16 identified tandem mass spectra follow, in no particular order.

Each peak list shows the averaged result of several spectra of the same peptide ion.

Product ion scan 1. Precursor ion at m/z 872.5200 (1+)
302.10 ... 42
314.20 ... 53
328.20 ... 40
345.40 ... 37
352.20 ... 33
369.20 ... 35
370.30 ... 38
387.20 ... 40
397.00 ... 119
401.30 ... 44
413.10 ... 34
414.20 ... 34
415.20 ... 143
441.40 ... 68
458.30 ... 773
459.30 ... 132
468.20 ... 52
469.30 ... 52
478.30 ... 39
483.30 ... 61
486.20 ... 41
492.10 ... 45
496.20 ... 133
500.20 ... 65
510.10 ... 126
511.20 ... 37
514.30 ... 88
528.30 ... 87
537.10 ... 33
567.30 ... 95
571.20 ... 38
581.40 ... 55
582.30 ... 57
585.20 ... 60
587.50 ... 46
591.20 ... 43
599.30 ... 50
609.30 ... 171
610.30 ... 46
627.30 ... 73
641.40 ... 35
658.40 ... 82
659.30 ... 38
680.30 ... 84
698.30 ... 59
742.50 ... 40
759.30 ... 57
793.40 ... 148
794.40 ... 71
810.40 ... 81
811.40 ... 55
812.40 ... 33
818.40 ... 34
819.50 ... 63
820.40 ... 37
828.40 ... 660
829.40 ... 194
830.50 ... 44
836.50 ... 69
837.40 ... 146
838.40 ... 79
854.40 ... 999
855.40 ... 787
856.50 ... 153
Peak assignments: y4+ (458.30), y6+ (658.40), b4+ (415.20), b5+ (528.30), b6-H2O+ (609.30), b7-H2O+ (680.30), prec-H2O+ (854.40), y4+ iso1 (459.30), b6-H2O+ iso1 (610.30), y6+ iso1 (659.30)
Proposed peptide: LTAEIVAR
Certainty: 99%
Calculated monoisotopic mass: 871.5127 Da | Bond coverage: 3 of 7 | Protein match: 4-aminobutyrate aminotransferase GabT (gabT, P22256) | Residues the ladder does not order: L1-T2, A3-E4, V6-R8

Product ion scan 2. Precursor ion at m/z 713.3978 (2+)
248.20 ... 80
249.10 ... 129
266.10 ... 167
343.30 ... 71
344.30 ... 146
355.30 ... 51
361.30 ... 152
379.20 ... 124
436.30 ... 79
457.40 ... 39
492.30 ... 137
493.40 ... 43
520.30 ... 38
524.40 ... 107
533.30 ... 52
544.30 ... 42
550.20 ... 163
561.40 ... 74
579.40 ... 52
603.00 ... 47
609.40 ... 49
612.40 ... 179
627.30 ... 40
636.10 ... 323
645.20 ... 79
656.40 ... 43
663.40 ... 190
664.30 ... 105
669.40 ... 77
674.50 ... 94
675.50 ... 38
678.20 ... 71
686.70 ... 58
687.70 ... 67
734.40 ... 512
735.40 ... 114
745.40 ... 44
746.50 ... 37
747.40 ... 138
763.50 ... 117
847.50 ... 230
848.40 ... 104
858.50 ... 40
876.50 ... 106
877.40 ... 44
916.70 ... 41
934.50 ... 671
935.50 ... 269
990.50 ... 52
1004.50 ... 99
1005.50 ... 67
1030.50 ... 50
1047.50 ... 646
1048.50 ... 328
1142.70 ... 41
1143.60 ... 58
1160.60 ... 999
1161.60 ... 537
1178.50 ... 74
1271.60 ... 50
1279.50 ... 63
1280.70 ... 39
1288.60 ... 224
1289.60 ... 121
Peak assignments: y2+ (248.20), y4+ (436.30), y5+ (550.20), y6+ (663.40), y7+ (734.40), y8+ (847.50), y9+ (934.50), y10+ (1047.50), y11+ (1160.60), y12+ (1288.60), b2+ (266.10), b4+ (492.30), b5+ (579.40), b7+ (763.50), b8+ (876.50), b9+ (990.50), b11+ (1178.50), y5-NH3+ (533.30), y11-H2O+ (1142.70), y11-NH3+ (1143.60), y12-NH3+ (1271.60), y12-H2O++ (636.10), b2-NH3+ (249.10), b5-H2O+ (561.40), b6-H2O+ (674.50), b7-H2O+ (745.40), b8-H2O+ (858.50), b3-H2O+ or y3-H2O+ (361.30), y3+ or b3+ (379.20), y10++ or b10++ (524.40), b4+ iso1 (493.40), y6+ iso1 (664.30), y7+ iso1 (735.40), y8+ iso1 (848.40), b8+ iso1 (877.40), y9+ iso1 (935.50), y10+ iso1 (1048.50), y11+ iso1 (1161.60), y12+ iso1 (1289.60)
Proposed peptide: HQLLSIALNGMTK
Certainty: 99%
Calculated monoisotopic mass: 1424.7810 Da | Bond coverage: 10 of 12 | Protein match: Altronate oxidoreductase (uxaB, P0A6L7) | Residues the ladder does not order: G10-M11, T12-K13

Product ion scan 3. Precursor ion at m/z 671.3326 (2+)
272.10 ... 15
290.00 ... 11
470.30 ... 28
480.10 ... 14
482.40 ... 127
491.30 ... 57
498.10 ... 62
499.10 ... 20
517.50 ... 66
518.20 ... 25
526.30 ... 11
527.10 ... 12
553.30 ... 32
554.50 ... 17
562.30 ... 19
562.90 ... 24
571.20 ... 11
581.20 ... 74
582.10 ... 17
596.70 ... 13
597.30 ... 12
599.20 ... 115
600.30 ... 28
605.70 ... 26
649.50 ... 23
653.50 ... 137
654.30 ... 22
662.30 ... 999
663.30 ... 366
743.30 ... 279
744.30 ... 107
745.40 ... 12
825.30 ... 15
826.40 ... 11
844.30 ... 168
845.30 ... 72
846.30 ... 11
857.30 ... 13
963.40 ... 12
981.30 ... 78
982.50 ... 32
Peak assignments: y6+ (743.30), y7+ (844.30), y8+ (981.30), y8++ (491.30), y11++ (605.70), b5+ (498.10), b6+ (599.20), b8+ (825.30), y8-H2O++ (482.40), y10-H2O++ (553.30), b6-H2O+ (581.20), prec-H2O++ (662.30), b5+ iso1 (499.10), b6-H2O+ iso1 (582.10), b6+ iso1 (600.30), y6+ iso1 (744.30), y7+ iso1 (845.30)
Proposed peptide: MSAAHTPEQITR
Certainty: 99%
Calculated monoisotopic mass: 1340.6507 Da | Bond coverage: 5 of 11 | Protein match: 2-amino-3-ketobutyrate coenzyme A ligase (kbl, P0AB77) | Residues the ladder does not order: S2-A4, P7-E8, Q9-R12

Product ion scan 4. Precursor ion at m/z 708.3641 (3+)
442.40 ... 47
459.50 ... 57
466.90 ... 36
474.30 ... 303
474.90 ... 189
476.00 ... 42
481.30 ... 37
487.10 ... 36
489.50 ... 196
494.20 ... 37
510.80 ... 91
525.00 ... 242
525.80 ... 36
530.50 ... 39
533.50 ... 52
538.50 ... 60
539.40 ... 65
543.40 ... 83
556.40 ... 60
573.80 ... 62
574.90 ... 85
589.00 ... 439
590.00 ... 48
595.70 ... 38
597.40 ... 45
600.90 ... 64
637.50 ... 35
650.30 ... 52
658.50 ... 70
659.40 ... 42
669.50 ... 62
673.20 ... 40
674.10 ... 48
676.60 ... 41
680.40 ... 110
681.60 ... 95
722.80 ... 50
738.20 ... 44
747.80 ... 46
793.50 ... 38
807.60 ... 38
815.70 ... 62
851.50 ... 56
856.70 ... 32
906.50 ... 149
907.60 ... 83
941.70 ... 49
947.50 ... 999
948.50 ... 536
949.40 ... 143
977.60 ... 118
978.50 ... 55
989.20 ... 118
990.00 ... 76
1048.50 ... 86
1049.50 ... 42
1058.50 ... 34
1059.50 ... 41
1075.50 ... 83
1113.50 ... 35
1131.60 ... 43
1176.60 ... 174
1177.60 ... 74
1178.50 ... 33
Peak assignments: y4+ (494.20), y5+ (680.40), y6+ (793.50), y8+ (947.50), y8++ (474.30), y9+ (1075.50), y10++ (573.80), b5+ (597.40), b8+ (906.50), b9+ (977.60), b9++ (489.50), b10+ (1048.50), b10++ (525.00), b11+ (1176.60), b11++ (589.00), b12++ (637.50), b18++ (989.20), b8+ iso1 (907.60), y8+ iso1 (948.50), b9+ iso1 (978.50), b10+ iso1 (1049.50), b11+ iso1 (1177.60)
Proposed peptide: MSQHLPLVAAQPGIWM[Oxidation]AEK
Certainty: 99%
Calculated monoisotopic mass: 2122.0704 Da | Bond coverage: 10 of 18 | Protein match: Enterobactin synthase component F (entF, P11454) | Residues the ladder does not order: M1-L5, P6-V8, M16-E18

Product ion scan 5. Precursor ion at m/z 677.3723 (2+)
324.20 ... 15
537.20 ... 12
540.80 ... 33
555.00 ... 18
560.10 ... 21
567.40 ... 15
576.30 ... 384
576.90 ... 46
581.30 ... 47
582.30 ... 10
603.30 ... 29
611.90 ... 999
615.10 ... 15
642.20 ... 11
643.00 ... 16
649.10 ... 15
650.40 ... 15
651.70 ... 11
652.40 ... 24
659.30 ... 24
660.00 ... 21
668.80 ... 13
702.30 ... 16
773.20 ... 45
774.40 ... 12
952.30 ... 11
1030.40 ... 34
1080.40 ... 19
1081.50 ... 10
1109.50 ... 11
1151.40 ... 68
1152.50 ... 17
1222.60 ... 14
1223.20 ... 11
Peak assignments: y8+ (773.20), y11+ (1030.40), b6+ (581.30), b7+ (652.40), b12+ (1151.40), b6+ iso1 (582.30), b12+ iso1 (1152.50)
Proposed peptide: IPISGIAGDQQAAL
Certainty: 90%
Calculated monoisotopic mass: 1352.7300 Da | Bond coverage: 4 of 13 | Protein match: Glycerol kinase (glpK, P0A6F3) | Residues the ladder does not order: I1-I3, S4-I6, G8-A12, A13-L14

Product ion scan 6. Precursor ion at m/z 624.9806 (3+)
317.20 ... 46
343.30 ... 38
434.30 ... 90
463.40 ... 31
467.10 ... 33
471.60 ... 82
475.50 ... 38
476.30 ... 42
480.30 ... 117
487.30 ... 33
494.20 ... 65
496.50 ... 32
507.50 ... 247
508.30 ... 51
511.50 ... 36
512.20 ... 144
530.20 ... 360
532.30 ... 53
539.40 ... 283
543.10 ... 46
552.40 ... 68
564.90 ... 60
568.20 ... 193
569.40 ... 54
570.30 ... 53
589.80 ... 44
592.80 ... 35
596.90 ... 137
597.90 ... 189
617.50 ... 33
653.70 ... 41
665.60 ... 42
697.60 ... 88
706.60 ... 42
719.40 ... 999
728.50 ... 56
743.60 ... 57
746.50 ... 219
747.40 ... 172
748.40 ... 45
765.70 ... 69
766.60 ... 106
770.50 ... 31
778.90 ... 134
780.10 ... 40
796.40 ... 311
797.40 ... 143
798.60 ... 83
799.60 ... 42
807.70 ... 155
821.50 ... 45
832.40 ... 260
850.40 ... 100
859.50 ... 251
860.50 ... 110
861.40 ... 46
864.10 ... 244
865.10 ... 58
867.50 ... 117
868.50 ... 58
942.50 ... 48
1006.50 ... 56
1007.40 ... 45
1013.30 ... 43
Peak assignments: y3+ (317.20), y4+ (480.30), y5+ (617.50), y6+ (746.50), y7+ (859.50), y8+ (1006.50), y9++ (539.40), y10++ (596.90), b3+ (343.30), b5+ (568.20), b7+ (796.40), b8+ (867.50), b8++ (434.30), b12++ (697.60), b13++ (778.90), b14++ (807.70), b15++ (864.10), y9-H2O++ (530.20), b8-NH3+ (850.40), b7+ iso1 (797.40), y7+ iso1 (860.50), b8+ iso1 (868.50), y8+ iso1 (1007.40)
Proposed peptide: GREPQLDAM[Oxidation]LEHYGIK
Certainty: 99%
Calculated monoisotopic mass: 1871.9200 Da | Bond coverage: 12 of 15 | Protein match: Oligopeptidase A (prlC, P27298) | Residues the ladder does not order: G1-E3, P4-Q5

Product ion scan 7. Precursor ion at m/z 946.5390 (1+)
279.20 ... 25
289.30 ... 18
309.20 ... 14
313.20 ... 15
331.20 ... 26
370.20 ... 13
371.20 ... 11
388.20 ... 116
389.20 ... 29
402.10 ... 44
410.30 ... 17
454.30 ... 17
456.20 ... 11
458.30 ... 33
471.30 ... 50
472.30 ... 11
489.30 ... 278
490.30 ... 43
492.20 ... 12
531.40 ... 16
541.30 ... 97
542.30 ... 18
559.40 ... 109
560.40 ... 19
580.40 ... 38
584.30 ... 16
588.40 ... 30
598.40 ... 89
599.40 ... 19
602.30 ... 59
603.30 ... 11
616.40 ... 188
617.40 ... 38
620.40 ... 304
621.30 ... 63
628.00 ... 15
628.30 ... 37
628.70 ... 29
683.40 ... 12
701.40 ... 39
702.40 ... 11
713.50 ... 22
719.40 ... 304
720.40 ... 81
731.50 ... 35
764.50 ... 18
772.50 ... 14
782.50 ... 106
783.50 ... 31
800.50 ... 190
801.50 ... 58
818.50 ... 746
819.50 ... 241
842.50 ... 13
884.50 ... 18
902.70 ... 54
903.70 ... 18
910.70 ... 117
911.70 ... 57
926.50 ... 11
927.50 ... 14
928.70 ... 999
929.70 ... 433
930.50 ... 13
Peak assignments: y4+ (388.20), y5+ (489.30), y6+ (620.40), y7+ (719.40), y8+ (818.50), b5+ (559.40), b6+ (616.40), b5-H2O+ (541.30), b6-H2O+ (598.40), b8-H2O+ (782.50), b8+ or y8-H2O+ (800.50), prec-H2O+ (928.70), y4+ iso1 (389.20), y5+ iso1 (490.30), b5+ iso1 (560.40), b6+ iso1 (617.40), y6+ iso1 (621.30), y7+ iso1 (720.40), b8-H2O+ iso1 (783.50), y8+ iso1 (819.50)
Proposed peptide: KVVMTGPSK
Certainty: 99%
Calculated monoisotopic mass: 945.5317 Da | Bond coverage: 6 of 8 | Protein match: Glyceraldehyde-3-phosphate dehydrogenase A (gapA, P0A9B2) | Residues the ladder does not order: P7-K9

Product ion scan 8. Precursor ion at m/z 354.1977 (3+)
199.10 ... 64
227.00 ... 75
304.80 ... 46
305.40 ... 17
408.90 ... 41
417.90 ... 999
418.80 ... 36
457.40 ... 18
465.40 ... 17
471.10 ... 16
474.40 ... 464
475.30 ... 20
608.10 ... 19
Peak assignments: y4+ (471.10), y5+ (608.10), y5++ (304.80), y7++ (417.90), y8++ (474.40), y7-H2O++ (408.90), a2+ (199.10)
Proposed peptide: ILILHADHE
Certainty: 99%
Calculated monoisotopic mass: 1059.5713 Da | Bond coverage: 4 of 8 | Protein match: Citrate synthase (gltA, P0ABH7) | Residues the ladder does not order: A6-E9

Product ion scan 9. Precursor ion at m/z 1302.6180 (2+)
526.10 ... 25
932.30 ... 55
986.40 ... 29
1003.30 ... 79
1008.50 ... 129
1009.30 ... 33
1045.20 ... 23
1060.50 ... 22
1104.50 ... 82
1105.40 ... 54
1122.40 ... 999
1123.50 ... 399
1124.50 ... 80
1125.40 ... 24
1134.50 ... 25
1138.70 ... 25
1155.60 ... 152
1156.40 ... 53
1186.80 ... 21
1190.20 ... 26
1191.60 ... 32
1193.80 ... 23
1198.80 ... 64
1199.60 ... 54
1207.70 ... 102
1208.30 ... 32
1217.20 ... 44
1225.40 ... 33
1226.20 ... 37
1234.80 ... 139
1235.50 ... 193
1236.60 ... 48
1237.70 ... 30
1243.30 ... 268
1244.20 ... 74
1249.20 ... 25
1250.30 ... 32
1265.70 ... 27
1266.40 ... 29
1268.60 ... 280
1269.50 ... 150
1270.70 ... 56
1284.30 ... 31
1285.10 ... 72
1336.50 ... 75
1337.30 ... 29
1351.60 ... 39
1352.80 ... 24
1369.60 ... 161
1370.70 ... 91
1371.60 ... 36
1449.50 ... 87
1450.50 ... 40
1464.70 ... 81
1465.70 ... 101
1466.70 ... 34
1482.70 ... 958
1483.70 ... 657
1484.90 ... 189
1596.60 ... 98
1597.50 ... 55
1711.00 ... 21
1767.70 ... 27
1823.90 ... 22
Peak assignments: y10+ (1122.40), y11+ (1235.50), y12+ (1336.50), y13+ (1449.50), y14+ (1596.60), b4+ (526.10), b9+ (1008.50), b10+ (1155.60), b11+ (1268.60), b12+ (1369.60), b13+ (1482.70), b16+ (1823.90), b21++ (1207.70), b22++ (1243.30), y10-H2O+ (1104.50), b12-H2O+ (1351.60), b13-H2O+ (1464.70), b13-NH3+ (1465.70), y10+ iso1 (1123.50), b10+ iso1 (1156.40), y11+ iso1 (1236.60), b11+ iso1 (1269.50), y12+ iso1 (1337.30), b12+ iso1 (1370.70), y13+ iso1 (1450.50), b13-NH3+ iso1 (1466.70), b13+ iso1 (1483.70), y14+ iso1 (1597.50)
Proposed peptide: HC[Carbamidomethyl]VEPTNGLFITLPEDDLSFQAT
Certainty: 90%
Calculated monoisotopic mass: 2603.2214 Da | Bond coverage: 9 of 22 | Protein match: Anaerobic glycerol-3-phosphate dehydrogenase subunit A (glpA, P0A9C0) | Residues the ladder does not order: H1-E4, P5-L9, P14-D16, D17-Q21

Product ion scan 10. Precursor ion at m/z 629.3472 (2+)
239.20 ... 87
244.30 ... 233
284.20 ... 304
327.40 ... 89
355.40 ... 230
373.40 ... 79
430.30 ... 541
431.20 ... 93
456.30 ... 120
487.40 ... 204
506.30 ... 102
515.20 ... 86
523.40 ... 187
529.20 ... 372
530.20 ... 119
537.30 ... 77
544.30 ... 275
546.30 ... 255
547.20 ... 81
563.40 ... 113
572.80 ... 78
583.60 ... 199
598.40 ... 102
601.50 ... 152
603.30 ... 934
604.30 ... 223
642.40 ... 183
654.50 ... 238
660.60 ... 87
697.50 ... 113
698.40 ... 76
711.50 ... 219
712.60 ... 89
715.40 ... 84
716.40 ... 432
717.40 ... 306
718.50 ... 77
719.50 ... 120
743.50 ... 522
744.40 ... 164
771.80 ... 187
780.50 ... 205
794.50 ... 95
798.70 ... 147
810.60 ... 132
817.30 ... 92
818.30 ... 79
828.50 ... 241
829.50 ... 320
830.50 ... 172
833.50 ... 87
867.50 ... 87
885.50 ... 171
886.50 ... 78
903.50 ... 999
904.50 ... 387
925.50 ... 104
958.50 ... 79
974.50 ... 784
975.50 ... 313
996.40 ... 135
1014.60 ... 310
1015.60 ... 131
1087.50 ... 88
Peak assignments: y2+ (244.30), y3+ (373.40), y4+ (430.30), y5+ (529.20), y6+ (642.40), y7+ (743.50), y8+ (903.50), y9+ (974.50), y10+ (1087.50), y10++ (544.30), y11++ (572.80), b3+ (284.20), b4+ (355.40), b5+ (515.20), b8+ (828.50), b9+ (885.50), b10+ (1014.60), b6-H2O+ (598.40), b7-H2O+ (711.50), b8-H2O+ (810.60), b9-H2O+ (867.50), a5+ (487.40), y4+ iso1 (431.20), y5+ iso1 (530.20), b7-H2O+ iso1 (712.60), y7+ iso1 (744.40), y8+ iso1 (904.50), y9+ iso1 (975.50), b10+ iso1 (1015.60)
Proposed peptide: LGLAC[Carbamidomethyl]TLVGEPK
Certainty: 99%
Calculated monoisotopic mass: 1256.6799 Da | Bond coverage: 10 of 11 | Protein match: Probable multidrug ABC transporter ATP-binding protein YbhF (ybhF, P0A9U1) | Residues the ladder does not order: P11-K12

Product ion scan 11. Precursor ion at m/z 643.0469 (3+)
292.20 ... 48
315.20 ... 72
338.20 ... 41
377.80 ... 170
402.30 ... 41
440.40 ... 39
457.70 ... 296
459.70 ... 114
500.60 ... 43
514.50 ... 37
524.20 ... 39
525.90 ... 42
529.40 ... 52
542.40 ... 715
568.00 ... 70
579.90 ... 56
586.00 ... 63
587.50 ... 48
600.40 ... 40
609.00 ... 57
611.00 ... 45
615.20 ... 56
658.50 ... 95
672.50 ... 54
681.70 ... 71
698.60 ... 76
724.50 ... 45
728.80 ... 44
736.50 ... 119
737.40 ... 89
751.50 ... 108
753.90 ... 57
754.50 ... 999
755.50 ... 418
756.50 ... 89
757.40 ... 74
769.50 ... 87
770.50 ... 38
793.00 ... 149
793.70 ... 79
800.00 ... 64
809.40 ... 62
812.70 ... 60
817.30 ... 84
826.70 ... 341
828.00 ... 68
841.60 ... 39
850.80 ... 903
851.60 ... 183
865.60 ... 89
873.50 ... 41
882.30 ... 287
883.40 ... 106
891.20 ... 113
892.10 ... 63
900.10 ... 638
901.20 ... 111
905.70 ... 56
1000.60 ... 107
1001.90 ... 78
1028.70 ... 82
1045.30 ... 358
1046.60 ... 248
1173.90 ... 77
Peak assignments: y8++ (377.80), y11++ (579.90), y12++ (615.20), y15++ (793.00), y16++ (850.80), y17++ (900.10), b5-NH3+ (568.00), y8+ or b14-H2O++ (754.50), y9+ or b8+ (882.30), b17++ or y17-H2O++ (891.20), b9+ or y10+ (1045.30)
Proposed peptide: KVDELLALYKPGVVSPAK
Certainty: 99%
Calculated monoisotopic mass: 1926.1190 Da | Bond coverage: 6 of 17 | Protein match: DNA adenine methylase (dam, P0AEE8) | Residues the ladder does not order: E4-L6, L8-K10, P11-K18

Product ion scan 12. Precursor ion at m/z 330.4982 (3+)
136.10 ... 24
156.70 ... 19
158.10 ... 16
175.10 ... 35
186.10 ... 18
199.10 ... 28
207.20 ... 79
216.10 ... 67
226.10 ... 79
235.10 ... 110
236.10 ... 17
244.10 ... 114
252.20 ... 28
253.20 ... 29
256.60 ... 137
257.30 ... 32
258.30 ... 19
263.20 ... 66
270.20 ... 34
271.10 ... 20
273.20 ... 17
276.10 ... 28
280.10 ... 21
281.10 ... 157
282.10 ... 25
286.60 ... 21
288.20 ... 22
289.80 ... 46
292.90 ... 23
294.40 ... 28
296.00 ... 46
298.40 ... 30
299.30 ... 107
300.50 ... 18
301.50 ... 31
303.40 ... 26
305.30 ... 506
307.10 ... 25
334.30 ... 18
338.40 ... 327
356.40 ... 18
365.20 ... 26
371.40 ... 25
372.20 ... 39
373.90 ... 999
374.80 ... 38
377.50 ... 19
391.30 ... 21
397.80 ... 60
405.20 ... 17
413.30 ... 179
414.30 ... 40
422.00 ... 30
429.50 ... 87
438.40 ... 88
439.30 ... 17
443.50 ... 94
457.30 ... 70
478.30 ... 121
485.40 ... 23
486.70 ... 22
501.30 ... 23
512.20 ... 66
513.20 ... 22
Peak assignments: y1+ (175.10), y3+ (413.30), y4++ (256.60), y5++ (338.40), y6++ (373.90), y7++ (438.40), b2+ (244.10), b4+ (478.30), immonium Y (136.10), y3+ iso1 (414.30)
Proposed peptide: NEAYVTHR
Certainty: 99%
Calculated monoisotopic mass: 988.4726 Da | Bond coverage: 6 of 7 | Protein match: Uncharacterized protein YncE (yncE, P76116) | Residues the ladder does not order: T6-H7

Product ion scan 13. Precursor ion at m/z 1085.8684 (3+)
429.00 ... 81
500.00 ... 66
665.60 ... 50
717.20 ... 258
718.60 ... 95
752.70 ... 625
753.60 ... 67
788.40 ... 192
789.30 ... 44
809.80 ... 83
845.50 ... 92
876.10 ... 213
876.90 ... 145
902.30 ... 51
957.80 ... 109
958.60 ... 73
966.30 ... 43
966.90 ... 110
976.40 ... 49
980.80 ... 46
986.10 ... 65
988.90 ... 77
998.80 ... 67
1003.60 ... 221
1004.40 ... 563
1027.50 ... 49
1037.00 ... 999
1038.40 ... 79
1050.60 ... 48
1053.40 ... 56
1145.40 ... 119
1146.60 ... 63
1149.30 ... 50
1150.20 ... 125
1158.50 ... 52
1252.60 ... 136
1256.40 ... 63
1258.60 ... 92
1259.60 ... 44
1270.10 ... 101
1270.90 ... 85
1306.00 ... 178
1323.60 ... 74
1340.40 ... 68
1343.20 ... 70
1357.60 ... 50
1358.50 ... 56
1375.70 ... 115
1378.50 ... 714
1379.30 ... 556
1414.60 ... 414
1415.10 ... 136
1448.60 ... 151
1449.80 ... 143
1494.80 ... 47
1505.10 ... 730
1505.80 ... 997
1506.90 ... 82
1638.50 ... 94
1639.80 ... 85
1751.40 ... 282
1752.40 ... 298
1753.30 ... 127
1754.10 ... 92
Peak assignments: y6+ (717.20), y7+ (845.50), y8+ (902.30), y9+ (1003.60), y13++ (752.70), y14++ (809.80), y17++ (976.40), y24++ (1378.50), y25++ (1414.60), b4+ (429.00), b5+ (500.00), b11+ (1158.50), b15+ (1638.50), b16++ (876.10), b18++ (988.90), b19++ (1053.40), b23++ (1270.10), b26++ (1448.60), b27++ (1505.10), y17-H2O++ (966.90), b10-H2O+ (1027.50)
Proposed peptide: LSDIAPTM[Oxidation]LSLM[Oxidation]GM[Oxidation]EIPQEM[Oxidation]TGKPLFIVE
Certainty: 90%
Calculated monoisotopic mass: 3254.5834 Da | Bond coverage: 14 of 28 | Protein match: 2,3-bisphosphoglycerate-independent phosphoglycerate mutase (gpmI, P37689) | Residues the ladder does not order: L1-I4, P6-L11, G13-E15, P17-Q18, P24-F26, V28-E29

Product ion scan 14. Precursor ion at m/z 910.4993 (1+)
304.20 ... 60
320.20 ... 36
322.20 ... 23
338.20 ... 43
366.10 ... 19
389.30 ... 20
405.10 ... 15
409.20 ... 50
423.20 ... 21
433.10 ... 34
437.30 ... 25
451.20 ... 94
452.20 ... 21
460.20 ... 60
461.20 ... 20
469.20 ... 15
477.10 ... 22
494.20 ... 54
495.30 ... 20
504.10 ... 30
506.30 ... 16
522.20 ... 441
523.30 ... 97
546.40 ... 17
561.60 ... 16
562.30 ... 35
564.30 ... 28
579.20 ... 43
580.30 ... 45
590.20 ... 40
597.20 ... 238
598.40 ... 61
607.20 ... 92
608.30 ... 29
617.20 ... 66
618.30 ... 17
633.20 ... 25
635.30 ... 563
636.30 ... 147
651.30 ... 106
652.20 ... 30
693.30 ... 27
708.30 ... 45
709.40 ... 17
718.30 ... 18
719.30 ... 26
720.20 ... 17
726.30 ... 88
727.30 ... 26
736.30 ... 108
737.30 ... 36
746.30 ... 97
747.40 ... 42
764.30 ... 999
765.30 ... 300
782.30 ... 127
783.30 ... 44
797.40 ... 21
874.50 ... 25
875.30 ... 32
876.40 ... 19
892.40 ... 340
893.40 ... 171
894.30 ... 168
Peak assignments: y5+ (597.20), y6+ (726.30), b4+ (451.20), b5+ (522.20), b6+ (635.30), b7+ (764.30), b7-H2O+ (746.30), a6+ (607.20), a7+ (736.30), prec-H2O+ (892.40), b4+ iso1 (452.20), b5+ iso1 (523.30), b6+ iso1 (636.30), y6+ iso1 (727.30), b7-H2O+ iso1 (747.40), b7+ iso1 (765.30)
Proposed peptide: LAEHALEK
Certainty: 99%
Calculated monoisotopic mass: 909.4920 Da | Bond coverage: 6 of 7 | Protein match: Aerobic glycerol-3-phosphate dehydrogenase (glpD, P13035) | Residues the ladder does not order: L1-A2

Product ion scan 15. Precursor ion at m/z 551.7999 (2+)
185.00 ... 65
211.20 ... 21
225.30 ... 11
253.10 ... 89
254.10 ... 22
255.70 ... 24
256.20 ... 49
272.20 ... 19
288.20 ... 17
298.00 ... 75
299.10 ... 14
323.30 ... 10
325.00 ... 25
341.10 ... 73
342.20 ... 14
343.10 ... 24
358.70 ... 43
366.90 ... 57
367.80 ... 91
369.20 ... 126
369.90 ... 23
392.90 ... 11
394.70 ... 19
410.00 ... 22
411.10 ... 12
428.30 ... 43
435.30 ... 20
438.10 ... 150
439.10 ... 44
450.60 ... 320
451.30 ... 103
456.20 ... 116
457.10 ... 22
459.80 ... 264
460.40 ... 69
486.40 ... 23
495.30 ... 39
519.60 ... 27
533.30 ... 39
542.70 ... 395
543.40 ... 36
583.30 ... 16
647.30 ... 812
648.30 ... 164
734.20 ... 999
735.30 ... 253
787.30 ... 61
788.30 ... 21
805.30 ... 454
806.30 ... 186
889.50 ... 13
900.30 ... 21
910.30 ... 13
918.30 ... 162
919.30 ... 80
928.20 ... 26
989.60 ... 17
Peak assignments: y2+ (288.20), y3+ (435.30), y5+ (647.30), y6+ (734.20), y6++ (367.80), y7+ (805.30), y8+ (918.30), y8++ (459.80), y9++ (495.30), b2+ (185.00), b3+ (298.00), b4+ (369.20), b5+ (456.20), b9+ (928.20), y8-H2O++ (450.60), b5-H2O+ (438.10), a4+ (341.10), prec-H2O++ (542.70), b5-H2O+ iso1 (439.10), b5+ iso1 (457.10), y5+ iso1 (648.30), y6+ iso1 (735.30), y7+ iso1 (806.30), y8+ iso1 (919.30)
Proposed peptide: IALASPDM[Oxidation]IR
Certainty: 99%
Calculated monoisotopic mass: 1101.5852 Da | Bond coverage: 8 of 9 | Protein match: DNA-directed RNA polymerase subunit beta' (rpoC, P0A8T7) | Residues the ladder does not order: P6-D7

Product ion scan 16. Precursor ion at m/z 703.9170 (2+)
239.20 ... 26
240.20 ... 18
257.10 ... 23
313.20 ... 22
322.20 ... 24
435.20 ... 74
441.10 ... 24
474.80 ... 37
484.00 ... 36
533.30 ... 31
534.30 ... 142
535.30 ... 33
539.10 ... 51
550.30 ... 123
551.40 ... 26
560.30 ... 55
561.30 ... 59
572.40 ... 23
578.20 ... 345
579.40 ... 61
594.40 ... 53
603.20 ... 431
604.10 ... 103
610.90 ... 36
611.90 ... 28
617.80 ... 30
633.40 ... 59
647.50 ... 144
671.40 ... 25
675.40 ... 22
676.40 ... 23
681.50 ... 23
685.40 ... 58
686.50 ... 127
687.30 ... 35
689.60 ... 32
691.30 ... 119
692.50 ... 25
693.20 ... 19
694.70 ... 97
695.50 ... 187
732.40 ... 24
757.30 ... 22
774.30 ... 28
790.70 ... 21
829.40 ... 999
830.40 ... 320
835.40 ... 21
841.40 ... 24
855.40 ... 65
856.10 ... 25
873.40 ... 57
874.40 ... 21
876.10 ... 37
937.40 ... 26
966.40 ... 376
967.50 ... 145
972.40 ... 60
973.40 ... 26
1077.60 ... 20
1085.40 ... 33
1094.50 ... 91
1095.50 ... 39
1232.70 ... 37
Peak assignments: y2+ (322.20), y3+ (435.20), y4+ (534.30), y5+ (633.40), y6+ (732.40), y7+ (829.40), y8+ (966.40), y9+ (1094.50), y11++ (647.50), b3+ (313.20), b4+ (441.10), b5+ (578.20), b6+ (675.40), b7+ (774.30), b8+ (873.40), b9+ (972.40), b11+ (1232.70), y9-NH3+ (1077.60), b5-H2O+ (560.30), b5-NH3+ (561.30), b7-NH3+ (757.30), b8-H2O+ (855.40), a5+ (550.30), prec-H2O++ (694.70), y4+ iso1 (535.30), y7+ iso1 (830.40), b8+ iso1 (874.40), y8+ iso1 (967.50), b9+ iso1 (973.40), y9+ iso1 (1095.50)
Proposed peptide: LAQQHPVVVLFR
Certainty: 99%
Calculated monoisotopic mass: 1405.8194 Da | Bond coverage: 10 of 11 | Protein match: Lipopolysaccharide core heptose(II)-phosphate phosphatase (ais, P45565) | Residues the ladder does not order: A2-Q3

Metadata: The specimen is from Escherichia coli. Method used for fragmentation: CID. Expect fragment mass errors of up to 0.5 m/z.